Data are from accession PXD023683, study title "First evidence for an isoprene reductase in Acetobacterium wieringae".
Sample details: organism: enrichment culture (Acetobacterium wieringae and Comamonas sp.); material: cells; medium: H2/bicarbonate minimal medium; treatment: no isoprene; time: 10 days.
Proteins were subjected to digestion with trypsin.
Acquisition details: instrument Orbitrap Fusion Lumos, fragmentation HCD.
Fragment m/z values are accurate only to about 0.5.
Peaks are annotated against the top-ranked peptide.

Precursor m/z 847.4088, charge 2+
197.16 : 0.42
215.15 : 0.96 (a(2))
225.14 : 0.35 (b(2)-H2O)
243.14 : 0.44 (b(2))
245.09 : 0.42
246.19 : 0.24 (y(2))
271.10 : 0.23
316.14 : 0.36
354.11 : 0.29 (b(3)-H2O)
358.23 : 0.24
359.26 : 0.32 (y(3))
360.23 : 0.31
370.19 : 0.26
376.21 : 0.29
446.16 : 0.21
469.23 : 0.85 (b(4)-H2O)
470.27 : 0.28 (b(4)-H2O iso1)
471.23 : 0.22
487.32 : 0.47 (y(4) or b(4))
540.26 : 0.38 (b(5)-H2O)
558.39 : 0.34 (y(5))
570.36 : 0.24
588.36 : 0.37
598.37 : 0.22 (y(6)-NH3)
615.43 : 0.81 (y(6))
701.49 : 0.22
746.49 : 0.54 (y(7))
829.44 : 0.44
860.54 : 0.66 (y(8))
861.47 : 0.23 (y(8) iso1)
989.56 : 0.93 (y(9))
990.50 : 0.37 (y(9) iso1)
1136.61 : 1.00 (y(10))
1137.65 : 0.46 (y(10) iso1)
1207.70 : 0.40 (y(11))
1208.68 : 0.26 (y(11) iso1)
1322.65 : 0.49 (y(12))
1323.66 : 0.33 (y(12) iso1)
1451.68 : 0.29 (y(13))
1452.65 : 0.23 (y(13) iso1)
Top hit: ELEDAFENMGAQLVK
Conf.: 99%
Also possible: none found
Theoretical neutral mass: 1692.8029 Da | Precursor error: +0.1 ppm | Share of listed intensity explained: 74% | Measured neutral mass: 1692.803 Da | Specificity: one end was not made by the enzyme | Order taken from the database: E1-L2, A11-Q12, V14-K15